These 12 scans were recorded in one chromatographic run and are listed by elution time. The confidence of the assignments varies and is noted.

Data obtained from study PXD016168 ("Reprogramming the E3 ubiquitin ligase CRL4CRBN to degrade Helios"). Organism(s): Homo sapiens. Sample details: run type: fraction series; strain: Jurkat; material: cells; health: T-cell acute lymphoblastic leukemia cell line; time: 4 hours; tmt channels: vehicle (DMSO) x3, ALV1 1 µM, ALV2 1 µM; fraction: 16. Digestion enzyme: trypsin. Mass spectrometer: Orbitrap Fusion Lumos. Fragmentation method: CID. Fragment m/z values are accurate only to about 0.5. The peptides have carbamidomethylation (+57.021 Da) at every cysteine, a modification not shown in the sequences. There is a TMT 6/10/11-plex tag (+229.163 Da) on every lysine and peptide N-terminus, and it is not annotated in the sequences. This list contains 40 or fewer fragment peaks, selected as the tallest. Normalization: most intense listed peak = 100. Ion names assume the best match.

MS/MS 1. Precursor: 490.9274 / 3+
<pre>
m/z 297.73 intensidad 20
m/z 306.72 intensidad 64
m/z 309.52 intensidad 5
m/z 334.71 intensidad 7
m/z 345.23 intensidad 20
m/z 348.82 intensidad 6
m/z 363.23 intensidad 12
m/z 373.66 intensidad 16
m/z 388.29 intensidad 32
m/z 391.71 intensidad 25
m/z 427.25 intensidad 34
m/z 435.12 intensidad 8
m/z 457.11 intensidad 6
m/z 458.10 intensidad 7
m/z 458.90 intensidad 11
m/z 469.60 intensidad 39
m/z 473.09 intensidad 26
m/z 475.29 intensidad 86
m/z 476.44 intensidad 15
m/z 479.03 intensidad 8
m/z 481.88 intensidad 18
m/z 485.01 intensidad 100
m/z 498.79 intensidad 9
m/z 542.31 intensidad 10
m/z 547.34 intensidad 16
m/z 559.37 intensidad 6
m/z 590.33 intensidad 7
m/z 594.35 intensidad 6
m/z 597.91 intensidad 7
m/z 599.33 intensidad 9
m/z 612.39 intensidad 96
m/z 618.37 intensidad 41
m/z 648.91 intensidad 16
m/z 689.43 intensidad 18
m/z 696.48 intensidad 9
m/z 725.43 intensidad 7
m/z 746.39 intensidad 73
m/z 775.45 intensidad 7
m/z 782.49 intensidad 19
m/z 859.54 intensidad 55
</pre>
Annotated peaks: y3 +NVR at 388.29; y4 +S at 475.29; y5 +H at 612.39; y5^2 at 306.72; y6 +L at 725.43; y6^2 at 363.23; y7 +G at 782.49; y7^2 at 391.71; y8^2 +A at 427.25; b1 +D at 345.23; b3 +MA at 547.34; b4 +A at 618.37; b5 +A at 689.43; b6 +G at 746.39; b6^2 at 373.66; b7 +L at 859.54; b9^2 +HS at 542.31; b10^2 +N at 599.33; b11^2 +V at 648.91; y5-18 at 594.35; prec-18^3 at 485.01; y4 13C at 476.44
Rank 1: DMAAAGLHSNVR [very strong, 99%]
Mods: only the fixed ones; Monoisotopic mass: 1469.7612 Da; Precursor mass error: -0.6 ppm; Organism: Homo sapiens; Measured neutral mass: 1469.760 Da; Order not fixed by the main ion series: M2-A3

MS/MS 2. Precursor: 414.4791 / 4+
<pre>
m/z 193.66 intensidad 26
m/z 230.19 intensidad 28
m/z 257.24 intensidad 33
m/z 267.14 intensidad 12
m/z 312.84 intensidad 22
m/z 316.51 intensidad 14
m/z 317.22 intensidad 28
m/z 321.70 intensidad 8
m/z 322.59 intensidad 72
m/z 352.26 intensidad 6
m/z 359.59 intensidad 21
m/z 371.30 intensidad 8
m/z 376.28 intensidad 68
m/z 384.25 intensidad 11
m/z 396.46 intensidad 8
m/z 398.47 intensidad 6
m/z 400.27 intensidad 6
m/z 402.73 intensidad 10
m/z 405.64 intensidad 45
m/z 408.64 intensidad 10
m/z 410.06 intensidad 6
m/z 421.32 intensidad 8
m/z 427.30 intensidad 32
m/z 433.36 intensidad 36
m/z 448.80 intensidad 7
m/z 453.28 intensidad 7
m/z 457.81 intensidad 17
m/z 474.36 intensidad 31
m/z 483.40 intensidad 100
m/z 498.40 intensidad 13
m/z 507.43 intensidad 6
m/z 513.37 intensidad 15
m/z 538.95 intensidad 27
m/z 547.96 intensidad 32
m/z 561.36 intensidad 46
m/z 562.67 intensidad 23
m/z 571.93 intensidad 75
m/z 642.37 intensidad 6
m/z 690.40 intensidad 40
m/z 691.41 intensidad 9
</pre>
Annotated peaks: y1 +K at 376.28; y2 +H at 513.37; y2^2 at 257.24; y3 +E at 642.37; y3^2 at 321.70; y4^2 +V at 371.30; y6^2 +HS at 483.40; y6^3 at 322.59; y7^2 +E at 547.96; b1 +S at 317.22; b3 +PF at 561.36; b4 +E at 690.40; b6^2 +HS at 457.81; b7^2 +V at 507.43; b8^2 +E at 571.93; b9^3 +H at 427.30; y7-18^2 at 538.95; b6-18^2 at 448.80; b7-18^2 at 498.40; prec-18^4 at 410.06; b4 13C at 691.41
Rank 1: SPFEHSVEHK [very strong, 99%]
Mods: only the fixed ones; Monoisotopic mass: 1653.8881 Da; Precursor mass error: -0.5 ppm; Organism: Homo sapiens; Measured neutral mass: 1653.887 Da; Order not fixed by the main ion series: P2-F3, H5-S6

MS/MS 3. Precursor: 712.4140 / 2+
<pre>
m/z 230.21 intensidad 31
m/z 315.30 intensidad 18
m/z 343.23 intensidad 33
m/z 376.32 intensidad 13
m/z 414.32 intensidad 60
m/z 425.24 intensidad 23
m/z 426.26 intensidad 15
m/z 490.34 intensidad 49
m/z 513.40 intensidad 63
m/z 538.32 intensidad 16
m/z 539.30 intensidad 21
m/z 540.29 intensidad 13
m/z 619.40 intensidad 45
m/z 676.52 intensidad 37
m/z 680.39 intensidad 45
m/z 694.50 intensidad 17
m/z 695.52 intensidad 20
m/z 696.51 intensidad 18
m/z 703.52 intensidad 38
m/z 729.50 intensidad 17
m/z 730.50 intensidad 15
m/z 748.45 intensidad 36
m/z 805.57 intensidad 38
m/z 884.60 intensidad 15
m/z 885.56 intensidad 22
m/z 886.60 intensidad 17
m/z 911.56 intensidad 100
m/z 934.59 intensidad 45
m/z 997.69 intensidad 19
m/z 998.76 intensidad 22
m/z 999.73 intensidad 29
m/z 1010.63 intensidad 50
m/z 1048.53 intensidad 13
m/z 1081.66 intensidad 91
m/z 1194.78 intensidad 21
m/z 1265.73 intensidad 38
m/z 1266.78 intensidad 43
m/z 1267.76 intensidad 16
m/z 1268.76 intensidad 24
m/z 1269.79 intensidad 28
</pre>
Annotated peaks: y1 +K at 376.32; y3 +GG at 490.34; y4 +E at 619.40; y5 +E at 748.45; y6 +Y at 911.56; y7 +V at 1010.63; y8 +A at 1081.66; b1 +I at 343.23; b2 +A at 414.32; b3 +V at 513.40; b4 +Y at 676.52; b5 +E at 805.57; b6 +E at 934.59; b8 +GG at 1048.53; a1 at 315.30; prec-18^2 at 703.52
Rank 1: IAVYEEGGK [very strong, 99%]
Mods: only the fixed ones; Monoisotopic mass: 1422.8124 Da; Precursor mass error: +0.7 ppm; Organism: Homo sapiens; Measured neutral mass: 1422.813 Da; Order not fixed by the main ion series: none

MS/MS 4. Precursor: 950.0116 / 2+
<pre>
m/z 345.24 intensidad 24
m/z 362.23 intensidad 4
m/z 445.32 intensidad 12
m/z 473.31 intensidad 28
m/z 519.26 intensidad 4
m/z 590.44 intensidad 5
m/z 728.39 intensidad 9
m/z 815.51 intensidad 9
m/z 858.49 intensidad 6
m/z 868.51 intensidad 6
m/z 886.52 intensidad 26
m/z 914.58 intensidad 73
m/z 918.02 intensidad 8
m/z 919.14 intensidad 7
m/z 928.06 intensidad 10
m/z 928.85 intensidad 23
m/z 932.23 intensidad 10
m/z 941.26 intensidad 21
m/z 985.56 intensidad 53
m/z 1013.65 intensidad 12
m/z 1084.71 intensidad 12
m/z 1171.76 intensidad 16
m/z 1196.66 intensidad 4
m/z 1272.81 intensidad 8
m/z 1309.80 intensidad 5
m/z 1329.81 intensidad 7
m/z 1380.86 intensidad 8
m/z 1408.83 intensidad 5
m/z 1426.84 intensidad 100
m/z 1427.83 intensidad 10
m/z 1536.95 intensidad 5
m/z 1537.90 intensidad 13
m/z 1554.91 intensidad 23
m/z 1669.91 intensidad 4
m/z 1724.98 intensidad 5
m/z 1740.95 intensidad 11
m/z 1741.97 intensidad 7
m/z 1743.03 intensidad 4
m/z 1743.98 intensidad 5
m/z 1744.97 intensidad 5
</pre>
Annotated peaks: y5 at 519.26; y6 +A at 590.44; y9 +PNL at 914.58; y10 +V at 1013.65; y11 +A at 1084.71; y12 +S at 1171.76; y13 +T at 1272.81; y14 +G at 1329.81; y15 +P at 1426.84; y16 +Q at 1554.91; b1 +D at 345.24; b2 +Q at 473.31; b5 +PGT at 728.39; b6 +S at 815.51; b7 +A at 886.52; b8 +V at 985.56; b10 +PN at 1196.66; b11 +L at 1309.80; b12 +A at 1380.86; b16 at 1724.98; y15-18 at 1408.83; y16-18 at 1536.95; y16-17 at 1537.90; b7-18 at 868.51; a2 at 445.32; a7 at 858.49; prec-18^2 at 941.26; y15 13C at 1427.83
Rank 1: DQPGTSAVPNLASVGTR [very strong, 99%]
Mods: only the fixed ones; Monoisotopic mass: 1898.0060 Da; Precursor mass error: +1.4 ppm; Organism: Homo sapiens; Measured neutral mass: 1898.009 Da; Order not fixed by the main ion series: P9-N10, S13-T16

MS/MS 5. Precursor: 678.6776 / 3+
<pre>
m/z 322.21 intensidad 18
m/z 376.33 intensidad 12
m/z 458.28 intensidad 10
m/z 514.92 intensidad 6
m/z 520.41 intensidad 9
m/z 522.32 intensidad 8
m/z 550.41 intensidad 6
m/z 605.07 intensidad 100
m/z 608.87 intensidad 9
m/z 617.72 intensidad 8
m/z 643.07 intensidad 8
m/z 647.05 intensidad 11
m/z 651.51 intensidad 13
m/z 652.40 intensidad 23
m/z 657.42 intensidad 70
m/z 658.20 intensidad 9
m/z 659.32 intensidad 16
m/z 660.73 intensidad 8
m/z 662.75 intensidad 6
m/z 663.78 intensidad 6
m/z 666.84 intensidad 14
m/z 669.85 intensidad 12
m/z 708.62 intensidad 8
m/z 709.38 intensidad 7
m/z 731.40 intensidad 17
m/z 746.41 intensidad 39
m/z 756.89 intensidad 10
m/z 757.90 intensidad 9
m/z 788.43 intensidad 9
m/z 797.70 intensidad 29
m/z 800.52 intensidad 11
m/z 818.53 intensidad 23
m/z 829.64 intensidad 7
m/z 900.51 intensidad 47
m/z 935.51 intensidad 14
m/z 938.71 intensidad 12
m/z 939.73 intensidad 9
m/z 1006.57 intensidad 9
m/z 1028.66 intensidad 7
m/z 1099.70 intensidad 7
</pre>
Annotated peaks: y4 at 522.32; y5 +H at 659.32; y6 +E at 788.43; y7 +F at 935.51; y8 +A at 1006.57; y10^2 +PL at 608.87; y11^2 +S at 652.40; b5 at 731.40; b6 +S at 818.53; b7^2 +P at 458.28; b8 +L at 1028.66; b8^2 at 514.92; b9 +A at 1099.70; b9^2 at 550.41; b12^2 +FEH at 756.89; b6-18 at 800.52; b13-18^2 at 797.70
Rank 1: TDLGDSPLAFEHVM[Oxidation]TR [very strong, 99%]
Mods: oxidation on M14; Monoisotopic mass: 2033.0091 Da; Precursor mass error: +0.9 ppm; Organism: Homo sapiens; Measured neutral mass: 2033.011 Da; Order not fixed by the main ion series: T1-D5, V13-R16

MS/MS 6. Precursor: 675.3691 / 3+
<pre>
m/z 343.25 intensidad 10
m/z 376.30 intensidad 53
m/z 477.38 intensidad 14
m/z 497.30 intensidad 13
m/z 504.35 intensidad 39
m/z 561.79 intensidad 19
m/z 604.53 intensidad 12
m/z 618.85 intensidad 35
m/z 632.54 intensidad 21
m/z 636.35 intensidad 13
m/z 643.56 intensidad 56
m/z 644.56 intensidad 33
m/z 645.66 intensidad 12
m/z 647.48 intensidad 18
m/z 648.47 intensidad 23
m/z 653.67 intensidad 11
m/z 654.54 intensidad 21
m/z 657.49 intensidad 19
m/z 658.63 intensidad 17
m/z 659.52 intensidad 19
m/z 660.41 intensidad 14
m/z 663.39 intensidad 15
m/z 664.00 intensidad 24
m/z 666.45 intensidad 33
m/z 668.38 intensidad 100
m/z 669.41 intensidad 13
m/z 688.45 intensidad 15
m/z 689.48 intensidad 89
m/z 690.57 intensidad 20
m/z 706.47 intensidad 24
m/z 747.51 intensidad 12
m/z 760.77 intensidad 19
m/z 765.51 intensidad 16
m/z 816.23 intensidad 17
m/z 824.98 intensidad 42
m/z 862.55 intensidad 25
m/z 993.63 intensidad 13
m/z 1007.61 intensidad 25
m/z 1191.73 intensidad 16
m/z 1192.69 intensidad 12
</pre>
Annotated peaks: y1 +K at 376.30; y2 +Q at 504.35; y3 +Q at 632.54; y4 +G at 689.48; b1 +I at 343.25; b4 +SSM at 648.47; b5 +V at 747.51; b7 +VM[Oxidation] at 993.63; b7^2 at 497.30; b8^2 +E at 561.79; b9^2 +N at 618.85; b10^2 +V at 668.38; b13^2 +GQQ at 824.98; b10-18^2 at 659.52; y4 13C at 690.57
Rank 1: ISSMVVM[Oxidation]ENVGQQK [weak, 60%] / ISSM[Oxidation]VVMENVGQQK [very weak, 35%]
Same sequence; the site is what is uncertain.
Organism: Homo sapiens; Measured neutral mass: 2023.085 Da

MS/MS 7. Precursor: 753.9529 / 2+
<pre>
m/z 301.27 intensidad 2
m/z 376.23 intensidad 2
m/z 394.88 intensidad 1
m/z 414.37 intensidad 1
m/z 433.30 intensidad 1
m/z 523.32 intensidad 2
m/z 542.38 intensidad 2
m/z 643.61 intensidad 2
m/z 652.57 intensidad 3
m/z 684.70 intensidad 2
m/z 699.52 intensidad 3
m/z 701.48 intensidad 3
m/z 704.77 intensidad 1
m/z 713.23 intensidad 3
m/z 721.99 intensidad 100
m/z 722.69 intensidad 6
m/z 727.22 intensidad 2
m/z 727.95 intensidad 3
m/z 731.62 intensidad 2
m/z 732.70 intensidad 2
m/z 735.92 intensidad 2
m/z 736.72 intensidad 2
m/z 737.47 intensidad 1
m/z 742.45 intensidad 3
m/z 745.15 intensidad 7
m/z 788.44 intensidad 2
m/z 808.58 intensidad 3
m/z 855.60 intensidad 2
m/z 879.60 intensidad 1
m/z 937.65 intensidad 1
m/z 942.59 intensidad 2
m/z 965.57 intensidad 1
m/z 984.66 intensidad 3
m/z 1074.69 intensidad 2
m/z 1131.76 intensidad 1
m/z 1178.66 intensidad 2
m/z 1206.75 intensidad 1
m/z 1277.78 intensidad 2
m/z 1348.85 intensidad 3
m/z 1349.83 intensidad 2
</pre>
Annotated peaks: y2 +M[Oxidation]K at 523.32; y3 +E at 652.57; b1 +A at 301.27; b2 +L at 414.37; b5 +QTV at 742.45; b6 +I at 855.60; b7 +E at 984.66; prec-18^2 at 745.15
Rank 1: ALQTVIEM[Oxidation]K [strong, 90%]
Mods: oxidation on M8; Monoisotopic mass: 1505.8893 Da; Precursor mass error: +1.3 ppm; Measured neutral mass: 1505.891 Da; Order not fixed by the main ion series: Q3-V5, M8-K9

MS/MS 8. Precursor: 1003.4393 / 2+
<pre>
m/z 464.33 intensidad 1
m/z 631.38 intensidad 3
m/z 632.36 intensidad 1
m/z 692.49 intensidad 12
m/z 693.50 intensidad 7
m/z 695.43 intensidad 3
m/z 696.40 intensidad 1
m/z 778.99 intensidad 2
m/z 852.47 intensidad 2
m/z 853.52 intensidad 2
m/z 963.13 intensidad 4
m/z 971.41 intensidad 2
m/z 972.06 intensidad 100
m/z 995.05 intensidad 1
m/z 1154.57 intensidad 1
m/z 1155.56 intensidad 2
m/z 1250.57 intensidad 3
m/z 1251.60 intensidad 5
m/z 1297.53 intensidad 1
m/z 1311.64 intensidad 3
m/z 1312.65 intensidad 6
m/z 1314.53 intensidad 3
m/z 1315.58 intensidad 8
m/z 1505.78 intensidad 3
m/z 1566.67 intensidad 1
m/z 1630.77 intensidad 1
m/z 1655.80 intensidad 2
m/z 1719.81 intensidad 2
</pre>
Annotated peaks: y5 at 695.43; y9 at 1154.57; y10 +C at 1314.53; b2 +FS at 464.33; b4 +LD at 692.49; b5 +C at 852.47; b9 at 1311.64; y10-17 at 1297.53; b4 13C at 693.50; y5 13C at 696.40
Rank 1: FSLDCPSCDMM[Oxidation]ELR [weak, 45%] / FSLDCPSCDM[Oxidation]MELR [weak, 45%]
Same sequence; the site is what is uncertain.
Organism: Homo sapiens; Measured neutral mass: 2004.864 Da

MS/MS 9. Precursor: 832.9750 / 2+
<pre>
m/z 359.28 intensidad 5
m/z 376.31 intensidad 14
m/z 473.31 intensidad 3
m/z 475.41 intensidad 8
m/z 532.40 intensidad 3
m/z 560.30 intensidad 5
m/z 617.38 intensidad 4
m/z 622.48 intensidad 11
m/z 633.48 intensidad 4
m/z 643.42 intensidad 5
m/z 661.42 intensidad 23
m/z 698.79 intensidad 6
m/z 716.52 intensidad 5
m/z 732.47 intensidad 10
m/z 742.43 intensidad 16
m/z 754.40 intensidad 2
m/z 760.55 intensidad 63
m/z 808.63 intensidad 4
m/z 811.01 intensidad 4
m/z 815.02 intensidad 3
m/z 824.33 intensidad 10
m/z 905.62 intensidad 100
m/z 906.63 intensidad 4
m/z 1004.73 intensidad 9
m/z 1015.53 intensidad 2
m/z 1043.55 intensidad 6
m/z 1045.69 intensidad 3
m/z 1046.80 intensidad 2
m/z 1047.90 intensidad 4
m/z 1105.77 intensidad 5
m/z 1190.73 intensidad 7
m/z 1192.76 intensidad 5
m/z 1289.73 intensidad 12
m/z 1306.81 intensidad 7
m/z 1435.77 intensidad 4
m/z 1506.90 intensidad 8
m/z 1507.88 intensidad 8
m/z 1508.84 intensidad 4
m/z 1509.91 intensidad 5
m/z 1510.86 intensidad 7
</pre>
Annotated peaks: y1 +K at 376.31; y2 +V at 475.41; y3 +F at 622.48; y4 +W at 808.63; y5 +P at 905.62; y6 +V at 1004.73; y7 +T at 1105.77; y8 +S at 1192.76; y9 +N at 1306.81; b2 +EN at 473.31; b3 +S at 560.30; b4 +T at 661.42; b5 +V at 760.55; b7 +PW at 1043.55; b8 +F at 1190.73; b9 +V at 1289.73; b4-18 at 643.42; b5-18 at 742.43; a3 at 532.40; a4 at 633.48; a5 at 732.47; a7 at 1015.53; prec-18^2 at 824.33; y5 13C at 906.63
Rank 1: ENSTVPWFVK [very strong, 99%]
Mods: only the fixed ones; Monoisotopic mass: 1663.9339 Da; Precursor mass error: +0.9 ppm; Organism: Homo sapiens; Measured neutral mass: 1663.935 Da; Order not fixed by the main ion series: none

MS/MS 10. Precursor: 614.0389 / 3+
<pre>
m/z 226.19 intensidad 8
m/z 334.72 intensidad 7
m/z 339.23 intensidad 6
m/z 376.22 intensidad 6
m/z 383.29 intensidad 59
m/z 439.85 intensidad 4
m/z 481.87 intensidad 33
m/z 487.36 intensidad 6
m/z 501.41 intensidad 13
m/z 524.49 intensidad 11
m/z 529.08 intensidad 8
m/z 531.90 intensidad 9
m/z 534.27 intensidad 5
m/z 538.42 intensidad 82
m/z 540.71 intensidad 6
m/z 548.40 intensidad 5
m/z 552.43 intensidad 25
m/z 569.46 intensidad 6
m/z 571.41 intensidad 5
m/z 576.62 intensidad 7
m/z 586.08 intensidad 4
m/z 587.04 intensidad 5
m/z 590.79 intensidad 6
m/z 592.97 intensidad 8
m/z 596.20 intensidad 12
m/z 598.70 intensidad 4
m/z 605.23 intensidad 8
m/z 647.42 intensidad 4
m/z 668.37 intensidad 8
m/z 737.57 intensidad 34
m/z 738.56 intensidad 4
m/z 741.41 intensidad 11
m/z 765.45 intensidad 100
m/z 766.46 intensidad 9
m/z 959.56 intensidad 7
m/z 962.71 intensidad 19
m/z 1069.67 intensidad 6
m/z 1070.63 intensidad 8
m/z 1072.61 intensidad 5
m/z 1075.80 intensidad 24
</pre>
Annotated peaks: y5 at 571.41; y6 +P at 668.37; y6^2 at 334.72; y7 +P at 765.45; y7^2 at 383.29; y8^2 +I at 439.85; y10^2 +PQ at 552.43; b3 +LIL at 569.46; b5 +PA at 737.57; b7 +PQ at 962.71; b7^2 at 481.87; b8 +I at 1075.80; b8^2 at 538.42; b9^2 +P at 587.04; b12^2 +PPN at 741.41; b5 13C at 738.56; y7 13C at 766.46
Rank 1: LILPAPQIPPPNNAR [strong, 90%]
Mods: only the fixed ones; Monoisotopic mass: 1839.0933 Da; Precursor mass error: +0.8 ppm; Organism: Homo sapiens; Measured neutral mass: 1839.095 Da; Order not fixed by the main ion series: L1-L3, P4-A5, P6-Q7, P11-N12, N13-R15

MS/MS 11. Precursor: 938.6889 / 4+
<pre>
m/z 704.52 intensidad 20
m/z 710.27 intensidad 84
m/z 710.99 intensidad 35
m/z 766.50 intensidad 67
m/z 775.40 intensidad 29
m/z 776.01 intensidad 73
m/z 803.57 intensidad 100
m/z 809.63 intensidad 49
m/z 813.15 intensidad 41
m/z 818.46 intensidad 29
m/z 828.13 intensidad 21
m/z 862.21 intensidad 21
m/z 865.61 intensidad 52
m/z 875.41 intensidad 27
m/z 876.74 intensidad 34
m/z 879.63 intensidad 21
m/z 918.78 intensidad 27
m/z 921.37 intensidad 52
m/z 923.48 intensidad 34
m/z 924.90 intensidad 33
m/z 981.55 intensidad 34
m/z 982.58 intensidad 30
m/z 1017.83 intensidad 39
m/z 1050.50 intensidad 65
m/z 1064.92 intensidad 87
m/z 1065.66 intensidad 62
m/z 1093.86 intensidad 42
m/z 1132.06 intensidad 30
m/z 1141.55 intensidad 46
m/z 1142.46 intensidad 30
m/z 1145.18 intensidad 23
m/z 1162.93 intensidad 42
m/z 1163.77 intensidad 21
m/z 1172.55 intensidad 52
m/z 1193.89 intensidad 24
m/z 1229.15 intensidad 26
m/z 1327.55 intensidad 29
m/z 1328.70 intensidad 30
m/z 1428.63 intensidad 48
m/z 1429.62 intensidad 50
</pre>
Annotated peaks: y7 at 818.46; y8 +Y at 981.55; y9 +C at 1141.55; y10 +W at 1327.55; y11 +T at 1428.63; y13^2 +PV at 813.15; b12^2 at 876.74; b15^3 +DNM[Oxidation] at 710.27; b17^2 +PV at 1162.93; y17^2 or b23^3 at 1050.50; b15^2 or y25^3 at 1064.92; y9 13C at 1142.46; y11 13C at 1429.62
Rank 1: SMLLNYQHHWIVDNM[Oxidation]PVTWCYDVEDGQR [moderate, 75%] / SM[Oxidation]LLNYQHHWIVDNMPVTWCYDVEDGQR [very weak, 15%]
Same sequence; the site is what is uncertain.
Organism: Homo sapiens; Measured neutral mass: 3750.726 Da

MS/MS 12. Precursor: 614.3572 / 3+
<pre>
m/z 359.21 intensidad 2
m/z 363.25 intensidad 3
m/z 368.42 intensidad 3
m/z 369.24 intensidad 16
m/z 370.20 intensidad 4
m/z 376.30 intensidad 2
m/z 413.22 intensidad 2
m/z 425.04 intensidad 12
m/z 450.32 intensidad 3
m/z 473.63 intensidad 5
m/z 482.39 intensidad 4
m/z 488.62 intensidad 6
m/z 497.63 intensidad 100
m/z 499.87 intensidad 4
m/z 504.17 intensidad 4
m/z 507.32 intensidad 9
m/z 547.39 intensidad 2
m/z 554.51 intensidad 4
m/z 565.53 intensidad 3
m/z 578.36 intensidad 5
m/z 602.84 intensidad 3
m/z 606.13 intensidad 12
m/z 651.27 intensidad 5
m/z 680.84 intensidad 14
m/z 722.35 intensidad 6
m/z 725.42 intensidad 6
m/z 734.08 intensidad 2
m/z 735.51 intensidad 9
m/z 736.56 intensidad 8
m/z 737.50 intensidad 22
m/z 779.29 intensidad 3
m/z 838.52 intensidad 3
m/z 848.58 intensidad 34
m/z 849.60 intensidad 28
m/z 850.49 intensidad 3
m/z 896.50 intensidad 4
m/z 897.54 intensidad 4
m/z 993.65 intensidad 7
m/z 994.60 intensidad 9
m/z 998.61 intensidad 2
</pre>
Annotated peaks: y3 +PPR at 369.24; y4 +L at 482.39; y8 at 896.50; y9 +P at 993.65; y9^2 at 497.63; b4 at 735.51; b5 +L at 848.58; b5^2 at 425.04; b8^2 +PPS at 565.53; b10^2 +VM at 680.84; b9-18^2 at 606.13; y3 13C at 370.20
Rank 1: LQTYLPPSVMLPPR [strong, 90%]
Mods: only the fixed ones; Monoisotopic mass: 1840.0484 Da; Precursor mass error: +0.8 ppm; Organism: Homo sapiens; Measured neutral mass: 1840.050 Da; Order not fixed by the main ion series: L1-Y4, P7-S8, V9-M10, P12-R14